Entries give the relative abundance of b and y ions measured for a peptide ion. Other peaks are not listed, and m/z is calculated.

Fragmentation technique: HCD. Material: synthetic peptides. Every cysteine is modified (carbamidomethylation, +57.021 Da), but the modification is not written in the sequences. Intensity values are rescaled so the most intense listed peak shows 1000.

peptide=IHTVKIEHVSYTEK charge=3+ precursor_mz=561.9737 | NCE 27
> 147.113, int 110 y1
> 251.150, int 440 b2
> 276.155, int 20 y2
> 352.198, int 50 b3
> 377.203, int 20 y3
> 432.217, int 100 y7^2+
> 479.777, int 60 b8^2+
> 496.738, int 10 y8^2+
> 529.311, int 60 b9^2+
> 540.266, int 30 y4
> 553.280, int 70 y9^2+
> 572.827, int 10 b10^2+
> 617.327, int 150 y10^2+
> 627.298, int 160 y5
> 666.862, int 100 y11^2+
> 704.883, int 30 b12^2+
> 717.385, int 1000 y12^2+
> 726.367, int 140 y6
> 769.404, int 30 b13^2+
> 785.915, int 70 y13^2+
> 863.426, int 80 y7
> 992.468, int 60 y8
> 1105.552, int 50 y9
> 1233.647, int 10 y10

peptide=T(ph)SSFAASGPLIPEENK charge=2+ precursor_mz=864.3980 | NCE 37
> 147.113, int 100 y1
> 261.156, int 100 y2
> 269.053, int 40 b2
> 390.198, int 90 y3
> 519.241, int 70 y4
> 616.294, int 1000 y5
> 729.378, int 70 y6
> 939.515, int 60 y8
> 996.536, int 100 y9
> 1083.568, int 50 y10
> 1154.605, int 50 y11
> 1225.642, int 40 y12

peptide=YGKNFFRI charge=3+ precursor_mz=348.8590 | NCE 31
> 132.102, int 20 y1
> 221.092, int 20 b2
> 288.203, int 240 y2
> 412.742, int 30 y6^2+
> 435.271, int 480 y3
> 441.253, int 50 y7^2+
> 463.230, int 40 b4
> 582.340, int 480 y4
> 696.383, int 1000 y5

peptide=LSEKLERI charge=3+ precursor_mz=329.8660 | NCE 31
> 132.102, int 20 y1
> 288.203, int 130 y2
> 329.716, int 120 y5^2+
> 394.237, int 10 y6^2+
> 417.246, int 780 y3
> 437.753, int 80 y7^2+
> 458.261, int 30 b4
> 530.330, int 1000 y4
> 658.425, int 530 y5
> 787.467, int 30 y6

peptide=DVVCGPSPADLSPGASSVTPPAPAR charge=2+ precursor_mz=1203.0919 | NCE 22
> 175.119, int 40 y1
> 343.209, int 220 y3
> 531.223, int 30 b5
> 608.352, int 1000 y6
> 709.399, int 250 y7
> 715.308, int 130 b7
> 883.398, int 120 b9
> 895.500, int 40 y9
> 937.984, int 230 y20^2+
> 966.495, int 420 y21^2+
> 982.532, int 120 y10
> 998.425, int 100 b10
> 1046.510, int 650 y22^2+
> 1096.044, int 290 y23^2+
> 1111.509, int 310 b11
> 1198.541, int 630 b12
> 1207.643, int 780 y13
> 1294.675, int 370 y14
> 1407.759, int 90 y15
> 1423.652, int 40 b15
> 1522.786, int 130 y16
> 1690.876, int 200 y18
> 1696.785, int 110 b18
> 1797.832, int 370 b19
> 1874.961, int 30 y20
> 1931.982, int 30 y21